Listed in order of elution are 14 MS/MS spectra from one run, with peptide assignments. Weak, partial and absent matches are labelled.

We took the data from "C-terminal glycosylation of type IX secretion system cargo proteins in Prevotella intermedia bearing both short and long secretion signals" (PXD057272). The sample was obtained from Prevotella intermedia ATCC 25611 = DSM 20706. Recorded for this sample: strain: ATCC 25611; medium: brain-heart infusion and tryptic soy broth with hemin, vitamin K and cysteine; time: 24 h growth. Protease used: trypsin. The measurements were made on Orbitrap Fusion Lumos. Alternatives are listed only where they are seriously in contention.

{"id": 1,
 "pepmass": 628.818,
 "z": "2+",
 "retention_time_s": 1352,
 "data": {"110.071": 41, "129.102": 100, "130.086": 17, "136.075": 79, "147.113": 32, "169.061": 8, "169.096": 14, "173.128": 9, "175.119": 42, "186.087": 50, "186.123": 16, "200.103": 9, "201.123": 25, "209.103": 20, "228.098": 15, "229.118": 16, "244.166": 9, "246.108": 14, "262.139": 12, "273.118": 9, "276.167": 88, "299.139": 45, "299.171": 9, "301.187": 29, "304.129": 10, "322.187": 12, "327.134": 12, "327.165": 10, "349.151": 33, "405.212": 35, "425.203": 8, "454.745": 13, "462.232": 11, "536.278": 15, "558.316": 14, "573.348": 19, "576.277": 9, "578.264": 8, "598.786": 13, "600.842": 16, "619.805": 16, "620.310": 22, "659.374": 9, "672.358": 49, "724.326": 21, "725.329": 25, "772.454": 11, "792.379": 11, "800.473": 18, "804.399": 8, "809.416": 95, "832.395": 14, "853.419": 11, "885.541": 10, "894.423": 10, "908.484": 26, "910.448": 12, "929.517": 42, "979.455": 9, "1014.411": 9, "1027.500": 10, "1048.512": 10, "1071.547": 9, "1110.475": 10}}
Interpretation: ANYVHNHVFR
Chance of being right: 99%
Chemical formula: C57H81N19O14 | Matched intensity: 39%
Explained peaks:
- y(6)+, 809.416
- imm Y, 136.075
- b(2)+, 186.087
- y(5)+, 672.358
- y(1)+, 175.119
- imm H, 110.071
- y(6)++, 405.212
- b(3)+, 349.151
- y(7)+, 908.484
- precursor-NH3++, 620.310
- y(8)++, 536.278
- y(4)+, 558.316
- y(7)++, 454.745
- y(2)+, 322.187
- y(8)+, 1071.547
- b(2)-NH3+, 169.061

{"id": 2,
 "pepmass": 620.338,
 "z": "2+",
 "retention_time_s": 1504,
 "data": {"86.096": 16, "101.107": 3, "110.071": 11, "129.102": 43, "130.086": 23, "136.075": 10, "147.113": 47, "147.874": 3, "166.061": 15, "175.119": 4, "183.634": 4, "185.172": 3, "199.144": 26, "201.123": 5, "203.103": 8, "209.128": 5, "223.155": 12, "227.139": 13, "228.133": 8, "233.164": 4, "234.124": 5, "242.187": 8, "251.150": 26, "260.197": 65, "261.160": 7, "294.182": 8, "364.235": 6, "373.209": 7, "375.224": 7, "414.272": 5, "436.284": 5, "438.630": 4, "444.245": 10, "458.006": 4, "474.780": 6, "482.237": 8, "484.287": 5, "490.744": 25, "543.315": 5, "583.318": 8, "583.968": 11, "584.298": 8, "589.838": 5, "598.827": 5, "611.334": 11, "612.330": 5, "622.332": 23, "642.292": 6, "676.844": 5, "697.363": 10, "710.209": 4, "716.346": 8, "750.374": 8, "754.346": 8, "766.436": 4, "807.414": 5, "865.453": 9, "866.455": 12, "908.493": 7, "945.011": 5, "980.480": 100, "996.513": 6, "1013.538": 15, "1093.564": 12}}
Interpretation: (+26)-VTAERNPADLK
Chance of being right: 80%
Competing matches: other (20%)
Explained peaks:
- b(9)+, 980.480
- y(2)+, 260.197
- y(1)+, 147.113
- y(1)-H2O+, 129.102
- a(2)+, 199.144
- b(9)++, 490.744
- y(1)-NH3+, 130.086
- imm L/I, 86.096
- y(9)+, 1013.538
- b(2)+, 227.139
- b(10)+, 1093.564
- precursor-H2O++, 611.334
- b(6)+, 697.363
- b(8)+, 865.453
- y(2)-H2O+, 242.187
- b(5)+, 583.318
- y(3)+, 375.224
- y(9)-NH3+, 996.513
- b(2)-H2O+, 209.128
- y(5)+, 543.315
- imm K, 101.107

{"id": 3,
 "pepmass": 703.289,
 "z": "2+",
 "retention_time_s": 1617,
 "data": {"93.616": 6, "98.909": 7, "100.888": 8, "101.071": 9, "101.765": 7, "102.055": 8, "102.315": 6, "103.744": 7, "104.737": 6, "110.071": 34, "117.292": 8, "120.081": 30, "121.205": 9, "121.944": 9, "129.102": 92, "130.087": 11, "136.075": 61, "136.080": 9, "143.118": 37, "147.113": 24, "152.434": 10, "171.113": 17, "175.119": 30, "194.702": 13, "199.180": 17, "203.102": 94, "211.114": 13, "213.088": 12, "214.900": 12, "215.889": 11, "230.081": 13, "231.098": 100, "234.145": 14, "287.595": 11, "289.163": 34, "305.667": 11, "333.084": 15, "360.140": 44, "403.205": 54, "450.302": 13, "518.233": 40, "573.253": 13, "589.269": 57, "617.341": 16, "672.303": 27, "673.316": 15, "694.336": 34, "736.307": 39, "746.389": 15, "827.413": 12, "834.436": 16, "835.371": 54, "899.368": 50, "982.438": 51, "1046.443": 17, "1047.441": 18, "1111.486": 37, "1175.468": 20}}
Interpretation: TEEFYM(ox)AN(deam)NNR
Chance of being right: 95%
Chemical formula: C58H84N16O23S | Matched intensity: 60%
Explained peaks:
- b(2)+, 231.098
- a(2)+, 203.102
- imm Y, 136.075
- y(5)+, 589.269
- y(7)-CH4SO+, 835.371
- y(3)+, 403.205
- y(8)-CH4SO+, 982.438
- y(7)+, 899.368
- b(3)+, 360.140
- y(4)+, 518.233
- y(6)+, 736.307
- y(9)-CH4SO+, 1111.486
- y(2)+, 289.163
- imm F, 120.081
- y(1)+, 175.119
- y(6)-CH4SO+, 672.303
- y(9)+, 1175.468
- y(8)+ isotope, 1047.441
- y(8)+, 1046.443
- b(2)-H2O+, 213.088
- imm E, 102.055

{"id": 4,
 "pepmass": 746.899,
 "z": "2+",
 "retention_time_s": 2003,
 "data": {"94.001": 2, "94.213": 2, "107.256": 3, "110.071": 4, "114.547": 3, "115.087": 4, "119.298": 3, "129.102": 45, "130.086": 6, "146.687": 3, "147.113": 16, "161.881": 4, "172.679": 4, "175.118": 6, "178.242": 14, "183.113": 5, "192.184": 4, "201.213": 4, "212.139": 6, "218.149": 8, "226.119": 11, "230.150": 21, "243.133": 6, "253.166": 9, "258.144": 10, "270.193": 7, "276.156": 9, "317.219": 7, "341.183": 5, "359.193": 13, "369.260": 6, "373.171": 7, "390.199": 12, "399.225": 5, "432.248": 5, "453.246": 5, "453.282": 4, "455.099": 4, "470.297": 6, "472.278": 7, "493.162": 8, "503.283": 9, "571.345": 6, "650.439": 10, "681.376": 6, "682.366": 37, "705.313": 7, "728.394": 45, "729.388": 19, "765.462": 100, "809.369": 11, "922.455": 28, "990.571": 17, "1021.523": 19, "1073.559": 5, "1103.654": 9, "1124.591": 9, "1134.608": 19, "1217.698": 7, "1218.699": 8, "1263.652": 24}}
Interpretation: TKELVIM(diox)VDDVAK
Chance of being right: 90%
Chemical formula: C64H113N15O23S | Matched intensity: 37%
Explained peaks:
- y(1)-H2O+, 129.102
- y(8)+, 922.455
- y(11)+, 1263.652
- b(2)+, 230.150
- y(10)+, 1134.608
- y(9)+, 1021.523
- y(1)+, 147.113
- b(3)+, 359.193
- y(7)+, 809.369
- int. M(diox)VDD, 493.162
- y(2)+, 218.149
- b(4)+, 472.278
- y(3)+, 317.219
- b(5)+, 571.345
- int. KELV, 470.297
- b(2)-H2O+, 212.139
- y(1)-NH3+, 130.086
- b(3)-H2O+, 341.183
- y(4)+, 432.248

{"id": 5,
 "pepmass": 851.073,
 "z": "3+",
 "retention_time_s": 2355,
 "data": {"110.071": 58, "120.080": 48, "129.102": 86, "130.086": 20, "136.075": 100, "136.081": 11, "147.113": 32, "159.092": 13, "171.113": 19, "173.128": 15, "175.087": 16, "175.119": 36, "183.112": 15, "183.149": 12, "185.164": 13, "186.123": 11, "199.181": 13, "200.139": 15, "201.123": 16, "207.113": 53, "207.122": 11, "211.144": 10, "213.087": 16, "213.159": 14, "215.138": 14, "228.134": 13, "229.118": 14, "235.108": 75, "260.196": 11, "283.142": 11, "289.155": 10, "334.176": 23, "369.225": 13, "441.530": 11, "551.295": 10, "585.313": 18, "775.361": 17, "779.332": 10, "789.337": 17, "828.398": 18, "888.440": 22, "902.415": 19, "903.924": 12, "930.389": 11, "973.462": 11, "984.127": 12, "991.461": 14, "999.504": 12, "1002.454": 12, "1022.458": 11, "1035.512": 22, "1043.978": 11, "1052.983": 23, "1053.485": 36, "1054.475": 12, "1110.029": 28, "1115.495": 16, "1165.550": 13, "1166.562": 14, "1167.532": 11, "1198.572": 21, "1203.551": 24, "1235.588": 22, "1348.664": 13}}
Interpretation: YAVITSVDRDDLPDYGADHW(ox)VK
Chance of being right: 35%
Competing matches: YAVITSVDRDDLPDYGADH(ox)WVK (5%); other (60%)
Explained peaks (top candidate):
- imm Y, 136.075
- y(1)-H2O+, 129.102
- b(2)+, 235.108
- imm H, 110.071
- a(2)+, 207.113
- y(18)++ isotope, 1053.485
- y(1)+, 147.113
- y(10)+, 1203.551
- y(18)++, 1052.983
- b(3)+, 334.176
- b(11)+, 1235.588
- y(1)-NH3+, 130.086
- int. AV, 171.113
- y(7)+, 828.398
- y(4)+, 585.313
- int. DL-CO, 201.123
- int. PD, 213.087
- y(8)+, 991.461
- int. DL, 229.118
- int. IT, 215.138
- int. VI, 213.159
- b(12)+, 1348.664
- imm W, 159.092
- int. VI-CO, 185.164
- int. LP-CO, 183.149
- y(17)++, 1002.454
- b(19)-NH3++, 1043.978
- int. LP, 211.144

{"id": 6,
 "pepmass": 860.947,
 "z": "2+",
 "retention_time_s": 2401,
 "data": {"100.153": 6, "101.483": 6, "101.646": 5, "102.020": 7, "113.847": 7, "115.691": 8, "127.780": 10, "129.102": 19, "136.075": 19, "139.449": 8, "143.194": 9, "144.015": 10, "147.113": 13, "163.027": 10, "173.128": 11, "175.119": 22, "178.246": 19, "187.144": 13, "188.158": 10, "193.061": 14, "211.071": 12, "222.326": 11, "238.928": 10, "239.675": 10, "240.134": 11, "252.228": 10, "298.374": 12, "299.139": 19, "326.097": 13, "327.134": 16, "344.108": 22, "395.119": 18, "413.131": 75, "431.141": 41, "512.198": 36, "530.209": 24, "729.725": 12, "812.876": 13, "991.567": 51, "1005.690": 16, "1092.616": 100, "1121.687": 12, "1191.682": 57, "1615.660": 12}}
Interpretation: (ac)-EGDSVVTGGGIFGTVKR
Chance of being right: 35%
Competing matches: other (65%)
Explained peaks:
- y(11)+, 1092.616
- b(4)-H2O+, 413.131
- y(12)+, 1191.682
- y(10)+, 991.567
- b(4)+, 431.141
- b(5)-H2O+, 512.198
- b(5)+, 530.209
- y(1)+, 175.119
- b(3)+, 344.108
- b(3)-H2O+, 326.097
- b(2)-H2O+, 211.071

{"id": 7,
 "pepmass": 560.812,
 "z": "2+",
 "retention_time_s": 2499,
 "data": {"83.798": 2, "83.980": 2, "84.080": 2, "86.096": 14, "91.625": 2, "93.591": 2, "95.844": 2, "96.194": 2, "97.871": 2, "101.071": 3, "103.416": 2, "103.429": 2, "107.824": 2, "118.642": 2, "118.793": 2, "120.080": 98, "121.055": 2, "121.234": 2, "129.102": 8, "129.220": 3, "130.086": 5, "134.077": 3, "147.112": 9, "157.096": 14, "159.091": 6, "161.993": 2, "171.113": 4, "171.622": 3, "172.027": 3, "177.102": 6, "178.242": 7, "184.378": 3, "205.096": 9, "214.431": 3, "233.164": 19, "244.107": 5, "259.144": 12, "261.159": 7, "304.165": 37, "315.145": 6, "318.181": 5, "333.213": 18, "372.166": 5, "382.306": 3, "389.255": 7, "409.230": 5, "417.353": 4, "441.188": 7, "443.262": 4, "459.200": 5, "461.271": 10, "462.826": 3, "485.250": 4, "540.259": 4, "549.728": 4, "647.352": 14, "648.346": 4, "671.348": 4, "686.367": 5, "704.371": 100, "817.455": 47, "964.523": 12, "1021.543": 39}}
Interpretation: VGFLGWQSVK
Chance of being right: 99%
Chemical formula: C54H81N13O13 | Matched intensity: 83%
Explained peaks:
- y(6)+, 704.371
- imm F, 120.080
- y(7)+, 817.455
- y(9)+, 1021.543
- b(3)+, 304.165
- int. FL-CO, 233.164
- y(3)+, 333.213
- b(2)+, 157.096
- y(5)+, 647.352
- imm L/I, 86.096
- y(8)+, 964.523
- y(4)+, 461.271
- y(1)+, 147.112
- int. GF, 205.096
- a(2)+, 129.102
- int. FL, 261.159
- int. GF-CO, 177.102
- imm W, 159.091
- int. WQ, 315.145
- int. GFL, 318.181
- y(1)-NH3+, 130.086
- int. GW, 244.107
- y(7)++, 409.230
- int. GWQ, 372.166
- int. GWQS, 459.200
- y(6)-H2O+, 686.367
- y(4)-H2O+, 443.262
- int. LG, 171.113
- int. LGWQ, 485.250
- imm Q, 101.071
- imm K-NH3, 84.080

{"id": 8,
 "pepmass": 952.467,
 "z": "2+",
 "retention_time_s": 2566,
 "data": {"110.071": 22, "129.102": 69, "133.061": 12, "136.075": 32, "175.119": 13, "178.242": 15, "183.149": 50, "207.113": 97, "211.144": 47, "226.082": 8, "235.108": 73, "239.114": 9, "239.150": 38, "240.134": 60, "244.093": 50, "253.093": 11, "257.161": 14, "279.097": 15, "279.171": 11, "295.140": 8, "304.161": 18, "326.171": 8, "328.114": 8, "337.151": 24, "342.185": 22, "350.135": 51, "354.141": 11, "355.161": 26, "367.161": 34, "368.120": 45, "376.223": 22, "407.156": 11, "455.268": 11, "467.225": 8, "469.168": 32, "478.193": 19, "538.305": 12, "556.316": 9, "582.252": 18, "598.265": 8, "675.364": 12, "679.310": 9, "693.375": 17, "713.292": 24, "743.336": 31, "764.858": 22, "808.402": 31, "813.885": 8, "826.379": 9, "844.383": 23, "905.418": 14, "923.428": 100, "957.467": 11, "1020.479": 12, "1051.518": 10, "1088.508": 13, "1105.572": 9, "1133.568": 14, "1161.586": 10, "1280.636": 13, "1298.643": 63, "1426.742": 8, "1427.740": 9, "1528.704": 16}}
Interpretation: AYDQKPIMLTHDDPLF
Chance of being right: 99%
Chemical formula: C87H130N20O26S | Matched intensity: 43%
Explained peaks:
- a(2)+, 207.113
- b(2)+, 235.108
- b(3)+, 350.135
- int. HDD, 368.120
- imm Y, 136.075
- int. THDD, 469.168
- y(6)+, 743.336
- y(7)+, 844.383
- y(3)+, 376.223
- int. PIM, 342.185
- b(13)++, 764.858
- imm H, 110.071
- b(4)+, 478.193
- int. PIMLTH, 693.375
- b(13)+, 1528.704
- b(11)-H2O+, 1280.636
- y(9)+, 1088.508
- y(8)+, 957.467
- int. THD, 354.141
- y(2)+, 279.171
- int. YDQ, 407.156
- int. PIML, 455.268
- int. PIMLT, 556.316
- y(7)-H2O+, 826.379
- y(12)+ isotope, 1427.740
- int. DDP, 328.114
- int. LTHD, 467.225
- y(12)+, 1426.742
- int. DPL, 326.171

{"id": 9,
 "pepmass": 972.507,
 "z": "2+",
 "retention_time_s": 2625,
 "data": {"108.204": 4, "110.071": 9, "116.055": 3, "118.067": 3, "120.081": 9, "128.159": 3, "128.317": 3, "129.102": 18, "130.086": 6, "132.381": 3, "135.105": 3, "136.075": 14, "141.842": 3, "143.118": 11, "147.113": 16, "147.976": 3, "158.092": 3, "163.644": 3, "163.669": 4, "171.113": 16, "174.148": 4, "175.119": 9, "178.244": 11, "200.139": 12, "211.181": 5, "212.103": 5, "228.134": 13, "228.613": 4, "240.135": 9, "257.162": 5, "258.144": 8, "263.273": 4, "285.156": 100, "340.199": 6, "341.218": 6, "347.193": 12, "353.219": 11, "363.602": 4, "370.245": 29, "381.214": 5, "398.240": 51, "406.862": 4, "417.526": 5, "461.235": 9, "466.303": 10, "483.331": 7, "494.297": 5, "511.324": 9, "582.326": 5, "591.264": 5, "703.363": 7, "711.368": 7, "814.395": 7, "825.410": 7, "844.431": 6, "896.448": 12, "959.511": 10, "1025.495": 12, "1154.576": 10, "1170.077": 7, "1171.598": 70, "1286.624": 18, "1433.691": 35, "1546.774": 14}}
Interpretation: GLNLIFDPN(deam)KQLENAEK
Chance of being right: 80%
Competing matches: GLNLIFDPNKQ(deam)LENAEK (10%)
Explained peaks (top candidate):
- b(3)+, 285.156
- y(10)+, 1171.598
- b(4)+, 398.240
- y(12)+, 1433.691
- a(4)+, 370.245
- y(1)-H2O+, 129.102
- y(11)+, 1286.624
- y(1)+, 147.113
- b(2)+, 171.113
- y(13)+, 1546.774
- int. LN, 228.134
- y(3)+, 347.193
- int. LN-CO, 200.139
- a(2)+, 143.118
- y(10)-NH3+, 1154.576
- y(8)+, 959.511
- y(4)+, 461.235
- b(5)+, 511.324
- imm F, 120.081
- y(2)-H2O+, 258.144
- y(7)-NH3+, 814.395
- int. PN(deam)KQLE, 711.368
- y(6)+, 703.363
- a(5)+, 483.331
- y(1)-NH3+, 130.086
- int. LNL, 341.218
- b(4)-NH3+, 381.214
- a(3)+, 257.162
- int. PN(deam)KQL, 582.326
- b(5)-NH3+, 494.297

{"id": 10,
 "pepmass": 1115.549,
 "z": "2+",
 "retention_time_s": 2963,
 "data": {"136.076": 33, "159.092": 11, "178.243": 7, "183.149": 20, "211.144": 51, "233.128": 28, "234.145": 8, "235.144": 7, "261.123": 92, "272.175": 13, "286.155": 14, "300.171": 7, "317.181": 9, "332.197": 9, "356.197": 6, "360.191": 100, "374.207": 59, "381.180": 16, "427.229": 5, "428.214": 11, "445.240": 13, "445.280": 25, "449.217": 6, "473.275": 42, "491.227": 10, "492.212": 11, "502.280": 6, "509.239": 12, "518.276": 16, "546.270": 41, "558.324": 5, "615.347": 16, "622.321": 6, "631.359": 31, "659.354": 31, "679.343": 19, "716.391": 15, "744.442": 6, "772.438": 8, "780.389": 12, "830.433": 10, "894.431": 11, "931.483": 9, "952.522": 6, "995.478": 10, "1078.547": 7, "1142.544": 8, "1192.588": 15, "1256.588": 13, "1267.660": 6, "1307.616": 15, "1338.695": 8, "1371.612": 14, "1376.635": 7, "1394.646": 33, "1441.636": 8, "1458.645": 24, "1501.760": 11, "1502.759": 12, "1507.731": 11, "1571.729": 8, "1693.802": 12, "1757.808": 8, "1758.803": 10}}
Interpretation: IPYVWISN(deam)NFTNTGIQM(ox)SK
Chance of being right: 90%
Competing matches: IPYVWISNN(deam)FTNTGIQM(ox)SK (5%)
Chemical formula: C101H152N24O31S | Matched intensity: 90%
Explained peaks (top candidate):
- int. PYV, 360.191
- int. PY, 261.123
- b(3)+, 374.207
- b(2)+, 211.144
- b(4)+, 473.275
- int. PYVW, 546.270
- y(13)-CH4SO+, 1394.646
- imm Y, 136.076
- b(5)+, 659.354
- a(5)+, 631.359
- int. PY-CO, 233.128
- a(4)+, 445.280
- y(13)+, 1458.645
- a(2)+, 183.149
- y(6)+, 679.343
- y(3)+, 381.180
- y(6)-CH4SO+, 615.347
- y(11)-CH4SO+, 1192.588
- y(12)-CH4SO+, 1307.616
- y(7)-CH4SO+, 716.391
- int. VW, 286.155
- y(12)+, 1371.612
- y(11)+, 1256.588
- y(4)-CH4SO+, 445.240
- int. WI-CO, 272.175
- y(15)-CH4SO+, 1693.802
- y(4)+, 509.239
- y(7)+, 780.389
- y(4)-NH3+, 492.212
- imm W, 159.092
- y(14)-CH4SO+, 1507.731
- y(8)+, 894.431
- y(15)+ isotope, 1758.803
- y(4)-H2O+, 491.227
- y(8)-CH4SO+, 830.433
- y(9)+, 995.478
- y(3)-CH4SO+, 317.181
- y(9)-CH4SO+, 931.483
- y(2)+, 234.145
- y(10)+, 1142.544
- b(6)+, 772.438
- y(15)+, 1757.808
- y(14)+, 1571.729
- y(13)-NH3+, 1441.636
- y(10)-CH4SO+, 1078.547
- int. WI, 300.171
- b(3)-H2O+, 356.197
- y(5)+, 622.321
- int. YVW, 449.217
- a(6)+, 744.442
- y(5)-CH4SO+, 558.324

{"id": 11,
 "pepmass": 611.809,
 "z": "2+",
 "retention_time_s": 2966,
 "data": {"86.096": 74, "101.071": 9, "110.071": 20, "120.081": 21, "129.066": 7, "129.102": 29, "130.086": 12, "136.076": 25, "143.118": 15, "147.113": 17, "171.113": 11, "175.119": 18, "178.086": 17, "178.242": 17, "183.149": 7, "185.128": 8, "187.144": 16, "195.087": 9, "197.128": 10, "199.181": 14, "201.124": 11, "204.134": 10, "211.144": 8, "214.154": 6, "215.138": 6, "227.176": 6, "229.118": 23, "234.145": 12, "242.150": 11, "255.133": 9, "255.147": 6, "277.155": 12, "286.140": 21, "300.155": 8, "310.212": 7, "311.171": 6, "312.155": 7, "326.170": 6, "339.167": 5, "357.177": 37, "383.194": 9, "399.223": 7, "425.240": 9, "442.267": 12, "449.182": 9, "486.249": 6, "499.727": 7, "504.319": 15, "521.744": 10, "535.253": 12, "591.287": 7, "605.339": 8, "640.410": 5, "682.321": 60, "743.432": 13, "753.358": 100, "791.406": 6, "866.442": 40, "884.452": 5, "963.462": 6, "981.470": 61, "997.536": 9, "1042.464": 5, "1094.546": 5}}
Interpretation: AGLDLAFN(-nh3)FGSK
Chance of being right: 70%
Competing matches: other (30%)
Explained peaks:
- y(7)+, 753.358
- imm L/I, 86.096
- y(9)+, 981.470
- y(6)+, 682.321
- y(8)+, 866.442
- b(4)+, 357.177
- y(1)-H2O+, 129.102
- int. LD, 229.118
- int. GLD, 286.140
- imm F, 120.081
- y(1)+, 147.113
- int. GL-CO, 143.118
- y(2)+, 234.145
- y(5)+, 535.253
- y(1)-NH3+, 130.086
- b(3)+, 242.150
- int. GL, 171.113
- int. LD-CO, 201.124
- int. FN(-nh3)FG, 449.182
- a(2)+, 101.071
- int. LA, 185.128
- int. DLA, 300.155
- int. GLDL, 399.223
- b(2)+, 129.066
- y(9)-H2O+, 963.462
- a(3)+, 214.154
- y(10)+, 1094.546
- b(4)-H2O+, 339.167

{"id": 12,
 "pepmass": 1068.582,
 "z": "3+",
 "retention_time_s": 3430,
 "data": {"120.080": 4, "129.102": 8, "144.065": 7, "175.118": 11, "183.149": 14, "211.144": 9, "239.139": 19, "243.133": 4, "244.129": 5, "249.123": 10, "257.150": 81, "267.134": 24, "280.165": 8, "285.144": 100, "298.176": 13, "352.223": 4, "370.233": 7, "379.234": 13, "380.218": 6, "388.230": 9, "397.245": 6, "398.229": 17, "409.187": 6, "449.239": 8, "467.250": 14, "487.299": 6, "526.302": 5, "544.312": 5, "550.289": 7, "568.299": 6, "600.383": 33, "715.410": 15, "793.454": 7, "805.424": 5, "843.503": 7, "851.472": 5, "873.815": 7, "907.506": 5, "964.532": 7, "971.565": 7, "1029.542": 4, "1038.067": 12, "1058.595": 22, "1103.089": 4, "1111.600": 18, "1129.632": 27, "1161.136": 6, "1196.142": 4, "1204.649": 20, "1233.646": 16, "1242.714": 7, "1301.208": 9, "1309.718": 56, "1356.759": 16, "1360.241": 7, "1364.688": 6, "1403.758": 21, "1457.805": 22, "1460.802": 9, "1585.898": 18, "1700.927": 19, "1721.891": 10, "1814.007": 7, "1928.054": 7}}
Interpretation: (ac)-ELISTPISVFFNIDKTNIASQKDLVNVR
Chance of being right: 85%
Competing matches: other (15%)
Chemical formula: C144H235N37O45 | Matched intensity: 80%
Explained peaks:
- b(2)+, 285.144
- a(2)+, 257.150
- y(23)++, 1309.718
- y(5)+, 600.383
- b(2)-H2O+, 267.134
- y(13)+, 1457.805
- y(9)+, 1058.595
- y(25)++, 1403.758
- y(21)++, 1204.649
- y(15)+, 1700.927
- y(14)+, 1585.898
- y(19)++, 1111.600
- b(3)+, 398.229
- y(12)+, 1356.759
- y(6)+, 715.410
- b(4)-H2O+, 467.250
- int. PI-CO, 183.149
- int. PIS, 298.176
- y(1)+, 175.118
- y(23)-NH3++, 1301.208
- y(3)+, 388.230
- int. PI, 211.144
- int. PIS-H2O, 280.165
- y(11)+, 1242.714
- y(17)+, 1928.054
- y(7)+, 843.503
- a(1)+, 144.065
- y(14)++, 793.454
- a(3)+, 370.233
- y(24)++, 1360.241
- y(16)+, 1814.007
- y(17)++, 964.532
- y(8)+, 971.565
- b(5)-H2O+, 568.299
- y(20)++, 1161.136
- y(4)+, 487.299
- b(3)-H2O+, 380.218
- int. FFN, 409.187
- int. PISV, 397.245
- int. PISVF, 544.312
- y(16)++, 907.506
- int. DK, 244.129
- b(18)-NH3++, 1029.542
- y(19)-NH3++, 1103.089
- imm F, 120.080
- y(21)-NH3++, 1196.142

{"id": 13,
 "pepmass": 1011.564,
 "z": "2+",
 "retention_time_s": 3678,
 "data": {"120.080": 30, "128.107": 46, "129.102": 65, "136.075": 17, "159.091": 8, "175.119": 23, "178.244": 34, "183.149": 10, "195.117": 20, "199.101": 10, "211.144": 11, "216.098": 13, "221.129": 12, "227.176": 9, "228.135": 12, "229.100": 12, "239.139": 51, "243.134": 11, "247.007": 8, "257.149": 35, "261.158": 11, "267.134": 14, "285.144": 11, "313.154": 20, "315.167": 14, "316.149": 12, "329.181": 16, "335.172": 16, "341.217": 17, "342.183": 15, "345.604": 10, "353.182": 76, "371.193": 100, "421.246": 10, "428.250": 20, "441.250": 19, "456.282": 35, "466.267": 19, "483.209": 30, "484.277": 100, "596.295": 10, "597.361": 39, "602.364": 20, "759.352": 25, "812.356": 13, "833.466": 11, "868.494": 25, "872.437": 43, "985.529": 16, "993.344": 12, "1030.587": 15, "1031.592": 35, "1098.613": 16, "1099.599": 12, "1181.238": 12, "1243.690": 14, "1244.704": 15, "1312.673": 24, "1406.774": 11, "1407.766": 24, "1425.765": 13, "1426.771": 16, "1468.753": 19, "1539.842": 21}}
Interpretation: (ac)-LTNLLLSDIEGKEIKFF
Chance of being right: 90%
Chemical formula: C95H152N20O28 | Matched intensity: 53%
Explained peaks:
- b(3)+, 371.193
- b(4)+, 484.277
- b(3)-H2O+, 353.182
- b(2)-H2O+, 239.139
- a(1)+, 128.107
- b(5)+, 597.361
- a(4)+, 456.282
- b(2)+, 257.149
- imm F, 120.080
- y(7)+, 868.494
- y(11)+, 1312.673
- int. IEGK, 428.250
- y(2)+, 313.154
- y(3)+, 441.250
- b(4)-H2O+, 466.267
- int. NLL, 341.217
- y(12)+ isotope, 1426.771
- int. TNL, 329.181
- int. EGK, 315.167
- y(12)+, 1425.765
- int. TN, 216.098
- int. LSD, 316.149
- int. NL, 228.135
- int. IE, 243.134
- int. LL, 227.176

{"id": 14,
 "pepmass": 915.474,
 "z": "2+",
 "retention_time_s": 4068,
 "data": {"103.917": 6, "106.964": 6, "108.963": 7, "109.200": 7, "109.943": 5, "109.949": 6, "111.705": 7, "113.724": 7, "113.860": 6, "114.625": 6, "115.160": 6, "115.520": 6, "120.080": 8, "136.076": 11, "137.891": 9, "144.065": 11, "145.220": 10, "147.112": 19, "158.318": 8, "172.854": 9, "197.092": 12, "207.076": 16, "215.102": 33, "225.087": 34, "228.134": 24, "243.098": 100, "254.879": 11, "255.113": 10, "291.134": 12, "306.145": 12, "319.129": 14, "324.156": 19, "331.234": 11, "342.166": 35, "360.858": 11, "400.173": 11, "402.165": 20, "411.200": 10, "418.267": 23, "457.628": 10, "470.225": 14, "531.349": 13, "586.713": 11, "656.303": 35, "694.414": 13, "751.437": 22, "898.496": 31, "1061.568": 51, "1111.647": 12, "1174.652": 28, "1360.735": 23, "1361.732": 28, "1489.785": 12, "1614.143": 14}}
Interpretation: (ac)-EAVQWLYFGYLSAIK
Chance of being right: 90%
Chemical formula: C90H128N18O23 | Matched intensity: 66%
Explained peaks:
- b(2)+, 243.098
- y(9)+, 1061.568
- b(5)+, 656.303
- b(3)+, 342.166
- b(2)-H2O+, 225.087
- a(2)+, 215.102
- y(8)+, 898.496
- y(11)+ isotope, 1361.732
- y(10)+, 1174.652
- int. VQ, 228.134
- y(11)+, 1360.735
- y(4)+, 418.267
- y(7)+, 751.437
- y(1)+, 147.112
- b(3)-H2O+, 324.156
- b(4)+, 470.225
- y(5)+, 531.349
- y(6)+, 694.414
- a(1)+, 144.065
- y(3)+, 331.234
- imm Y, 136.076
- imm F, 120.080